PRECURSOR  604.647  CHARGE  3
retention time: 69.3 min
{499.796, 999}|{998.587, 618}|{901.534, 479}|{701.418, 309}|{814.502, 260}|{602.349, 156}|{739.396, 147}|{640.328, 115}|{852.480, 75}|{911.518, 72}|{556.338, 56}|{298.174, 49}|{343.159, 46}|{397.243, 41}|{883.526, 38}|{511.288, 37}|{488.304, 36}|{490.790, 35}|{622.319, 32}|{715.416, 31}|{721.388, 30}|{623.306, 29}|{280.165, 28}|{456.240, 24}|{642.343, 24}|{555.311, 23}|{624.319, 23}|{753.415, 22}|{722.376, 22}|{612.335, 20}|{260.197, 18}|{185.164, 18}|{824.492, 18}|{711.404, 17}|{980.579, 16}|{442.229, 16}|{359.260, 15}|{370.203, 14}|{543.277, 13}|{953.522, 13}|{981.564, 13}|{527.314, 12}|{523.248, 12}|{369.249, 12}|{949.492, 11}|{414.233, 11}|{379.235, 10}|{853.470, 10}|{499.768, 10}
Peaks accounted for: {"260.197": "y2", "715.416": "y6", "852.480": "y7", "953.522": "y8"}
Proposed peptide: PGDYEILATHPTWALK
How sure: moderate, 65%
Next best: something else - very weak, 35%

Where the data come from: Sample organism: Homo sapiens. Digestion enzyme: trypsin. Acquired on autoflex.